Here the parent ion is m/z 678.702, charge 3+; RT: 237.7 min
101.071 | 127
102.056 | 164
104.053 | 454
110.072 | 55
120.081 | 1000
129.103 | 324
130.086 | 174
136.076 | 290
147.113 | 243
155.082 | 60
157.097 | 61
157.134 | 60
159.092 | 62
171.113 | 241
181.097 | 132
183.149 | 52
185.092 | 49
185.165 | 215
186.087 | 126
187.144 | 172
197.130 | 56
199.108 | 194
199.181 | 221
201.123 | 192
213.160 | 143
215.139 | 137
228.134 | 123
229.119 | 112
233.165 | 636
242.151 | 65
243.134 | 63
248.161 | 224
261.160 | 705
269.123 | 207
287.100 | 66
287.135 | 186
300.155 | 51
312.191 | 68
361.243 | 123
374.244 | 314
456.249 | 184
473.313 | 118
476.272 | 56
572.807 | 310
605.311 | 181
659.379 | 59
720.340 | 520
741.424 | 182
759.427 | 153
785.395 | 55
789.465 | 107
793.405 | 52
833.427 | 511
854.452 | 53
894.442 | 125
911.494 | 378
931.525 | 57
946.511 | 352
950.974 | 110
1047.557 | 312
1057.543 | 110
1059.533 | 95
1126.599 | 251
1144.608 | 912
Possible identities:
- FLLVGQTMPTLLDEDLTK - 99%
Molecular formula: C92H152N20O29S
Monoisotopic mass: 2033.0755 Da
Bonds covered: 14 of 17
Protein: Ubiquitin carboxyl-terminal hydrolase 24 (USP24, Q9UPU5)
Position in protein: 1245-1262
Interpreted peaks:
101.071 | 127 = imm(Q)
102.056 | 164 = imm(E)
104.053 | 454 = imm(M)
110.072 | 55 = n/a
120.081 | 1000 = imm(F)
129.103 | 324 = y(1)-H2O
130.086 | 174 = y(1)-NH3
136.076 | 290 = n/a
147.113 | 243 = y(1)
155.082 | 60 = n/a
157.097 | 61 = int(VG)
157.134 | 60 = n/a
159.092 | 62 = n/a
171.113 | 241 = int(PT-CO)
181.097 | 132 = int(PT-H2O)
183.149 | 52 = n/a
185.092 | 49 = n/a
185.165 | 215 = int(LV-CO)
186.087 | 126 = int(GQ)
187.144 | 172 = int(TL-CO)
197.130 | 56 = int(TL-H2O)
199.108 | 194 = int(PT)
199.181 | 221 = n/a
201.123 | 192 = int(LD-CO)
213.160 | 143 = int(LV)
215.139 | 137 = int(TL)
228.134 | 123 = n/a
229.119 | 112 = int(LD)
233.165 | 636 = a(2)
242.151 | 65 = n/a
243.134 | 63 = n/a
248.161 | 224 = y(2)
261.160 | 705 = b(2)
269.123 | 207 = int(GQT-H2O)
287.100 | 66 = n/a
287.135 | 186 = int(GQT)
300.155 | 51 = n/a
312.191 | 68 = int(PTL)
361.243 | 123 = y(3)
374.244 | 314 = b(3)
456.249 | 184 = n/a
473.313 | 118 = b(4)
476.272 | 56 = y(4)
572.807 | 310 = y(10)^2
605.311 | 181 = y(5)
659.379 | 59 = n/a
720.340 | 520 = y(6)
741.424 | 182 = b(7)-H2O
759.427 | 153 = b(7)
785.395 | 55 = n/a
789.465 | 107 = n/a
793.405 | 52 = n/a
833.427 | 511 = y(7)
854.452 | 53 = n/a
894.442 | 125 = n/a
911.494 | 378 = n/a
931.525 | 57 = n/a
946.511 | 352 = y(8)
950.974 | 110 = n/a
1047.557 | 312 = y(9)
1057.543 | 110 = n/a
1059.533 | 95 = n/a
1126.599 | 251 = y(10)-H2O
1144.608 | 912 = y(10)

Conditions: Source species: Homo sapiens. The sample: material: cell line; strain: TOV112DR. Digestion was done with trypsin. The peptide ions were fragmented by HCD.